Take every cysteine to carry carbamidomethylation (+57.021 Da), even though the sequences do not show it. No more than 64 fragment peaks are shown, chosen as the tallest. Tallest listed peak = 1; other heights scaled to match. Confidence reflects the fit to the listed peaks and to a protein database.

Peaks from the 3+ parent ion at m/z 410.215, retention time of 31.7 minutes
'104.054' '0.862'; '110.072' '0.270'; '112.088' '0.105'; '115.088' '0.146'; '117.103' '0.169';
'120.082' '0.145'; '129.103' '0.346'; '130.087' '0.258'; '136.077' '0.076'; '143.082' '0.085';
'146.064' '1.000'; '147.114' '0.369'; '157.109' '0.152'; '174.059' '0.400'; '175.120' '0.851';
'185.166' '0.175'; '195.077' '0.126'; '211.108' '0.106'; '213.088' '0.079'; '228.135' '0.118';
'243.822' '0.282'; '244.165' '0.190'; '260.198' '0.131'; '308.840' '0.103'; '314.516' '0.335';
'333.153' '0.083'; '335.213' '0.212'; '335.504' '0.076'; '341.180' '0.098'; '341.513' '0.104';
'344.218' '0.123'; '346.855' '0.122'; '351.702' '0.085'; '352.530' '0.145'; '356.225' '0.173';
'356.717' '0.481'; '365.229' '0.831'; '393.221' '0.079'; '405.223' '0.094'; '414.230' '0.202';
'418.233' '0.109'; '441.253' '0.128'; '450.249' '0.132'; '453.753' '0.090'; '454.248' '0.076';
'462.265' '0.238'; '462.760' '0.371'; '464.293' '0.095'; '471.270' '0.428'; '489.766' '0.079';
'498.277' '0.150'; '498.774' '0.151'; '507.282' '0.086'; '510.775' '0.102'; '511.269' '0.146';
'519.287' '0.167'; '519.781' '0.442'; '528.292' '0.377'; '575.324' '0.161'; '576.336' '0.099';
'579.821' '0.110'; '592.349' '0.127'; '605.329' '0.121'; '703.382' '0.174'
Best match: [Acetyl]-MNPDLRRER
Certainty: 95%
Mods: acetylation on the N-terminus; Elemental formula: C49H85N19O16S; Share of listed intensity explained: 55%; Backbone bonds with an ion: 4 of 8; Protein: Peroxisomal acyl-coenzyme A oxidase 1 (ACOX1, Q15067); Residues: 1-9; Measured neutral mass: 1227.623 Da
Interpreted peaks:
175.120,y1
365.229,y5++
471.270,y7++
314.516,y7+++
528.292,y8++
352.530,y8+++
174.059,b1
157.109,y1-H2O
356.225,y5-H2O++
356.717,y5-NH3++
414.230,y6-NH3++
462.265,y7-H2O++
462.760,y7-NH3++
519.287,y8-H2O++
519.781,y8-NH3++
146.064,a1
213.088,internal PD
104.054,immonium M
112.088,immonium R-NH3

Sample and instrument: The sample under study is from Homo sapiens. Sample details: method: Q Exactive, LC-MS/MS. The proteins were cleaved with trypsin. Precursors were fragmented using HCD.